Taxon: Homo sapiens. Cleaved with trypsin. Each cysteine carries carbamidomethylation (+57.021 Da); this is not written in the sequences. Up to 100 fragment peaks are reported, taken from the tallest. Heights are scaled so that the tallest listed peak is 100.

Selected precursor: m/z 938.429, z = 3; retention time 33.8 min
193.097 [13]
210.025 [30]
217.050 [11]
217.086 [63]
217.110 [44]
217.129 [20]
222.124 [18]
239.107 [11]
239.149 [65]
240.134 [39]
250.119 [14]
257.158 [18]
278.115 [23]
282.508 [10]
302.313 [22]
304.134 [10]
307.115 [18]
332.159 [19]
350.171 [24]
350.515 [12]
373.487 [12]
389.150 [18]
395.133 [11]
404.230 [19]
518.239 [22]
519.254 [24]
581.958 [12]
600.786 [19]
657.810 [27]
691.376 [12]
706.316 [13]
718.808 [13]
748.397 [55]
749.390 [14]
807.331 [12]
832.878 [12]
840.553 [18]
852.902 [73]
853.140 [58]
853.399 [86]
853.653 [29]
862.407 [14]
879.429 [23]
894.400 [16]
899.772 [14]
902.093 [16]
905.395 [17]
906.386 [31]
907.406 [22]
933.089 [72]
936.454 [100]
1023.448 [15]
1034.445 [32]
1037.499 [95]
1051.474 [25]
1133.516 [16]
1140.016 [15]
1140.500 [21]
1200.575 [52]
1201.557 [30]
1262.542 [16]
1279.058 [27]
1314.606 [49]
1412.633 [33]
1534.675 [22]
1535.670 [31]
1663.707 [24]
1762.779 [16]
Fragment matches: 691.376 (y(6)) | 748.397 (y(7) +G) | 879.429 (y(8) +M) | 936.454 (y(9) +G) | 1037.499 (y(10) +T) | 519.254 (y(10) 2+) | 1200.575 (y(11) +Y) | 600.786 (y(11) 2+) | 1314.606 (y(12) +N) | 657.810 (y(12) 2+) | 1534.675 (y(14) +GY) | 1663.707 (y(15) +E) | 1762.779 (y(16) +V) | 1140.016 (y(20) 2+) | 1279.058 (y(22) 2+ +FM) | 257.158 (b(2) +QK) | 404.230 (b(3) +F) | 1051.474 (b(8)) | 862.407 (y(8)-NH3) | 239.149 (b(2)-H2O) | 240.134 (b(2)-NH3) | 518.239 (b(4)-NH3) | 807.331 (b(6)-NH3) | 905.395 (b(7)-H2O) | 906.386 (b(7)-NH3) | 1034.445 (b(8)-NH3) | 1133.516 (b(9)-NH3) | 1262.542 (b(10)-NH3) | 250.119 (YN-CO internal) | 278.115 (YN internal) | 389.150 (CEV internal) | 1535.670 (y(14) isotope)
Interpretation: QKFMCEVQVEGYNYTGMGNSTNKK
Confidence: almost certain
Mods: only the fixed ones | Theoretical neutral mass: 2812.2619 Da | Share of listed intensity explained: 51% | Bonds covered: 13 of 23 | Source protein: ATP-dependent RNA helicase A (DHX9, Q08211) | Residues: 32-55 | Observed mass: 2812.265 Da | Order not shown by the fragments: Q1-K2, C5-Q8, G11-Y12, N19-K24